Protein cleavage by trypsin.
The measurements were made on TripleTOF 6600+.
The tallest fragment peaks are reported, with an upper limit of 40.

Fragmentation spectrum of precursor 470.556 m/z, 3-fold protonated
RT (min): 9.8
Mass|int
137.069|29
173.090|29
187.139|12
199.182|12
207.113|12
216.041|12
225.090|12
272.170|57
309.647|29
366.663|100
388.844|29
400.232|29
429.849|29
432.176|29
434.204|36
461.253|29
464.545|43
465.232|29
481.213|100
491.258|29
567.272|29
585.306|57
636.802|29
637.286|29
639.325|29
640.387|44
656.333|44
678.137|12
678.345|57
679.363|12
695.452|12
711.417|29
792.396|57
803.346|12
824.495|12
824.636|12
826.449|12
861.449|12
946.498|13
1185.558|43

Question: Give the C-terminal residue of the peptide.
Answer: Arginine [R].

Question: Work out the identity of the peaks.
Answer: 678.35: y6 | 792.40: y7 | 465.23: y8++ | 1185.56: y11 | 636.80: y12++ | 481.21: b5 | 366.66: b7++ | 432.18: b8++ | 464.55: prec-H2O+++

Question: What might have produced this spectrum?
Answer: HSNAAHNMLAGMR
Assignment confidence: confident, 99%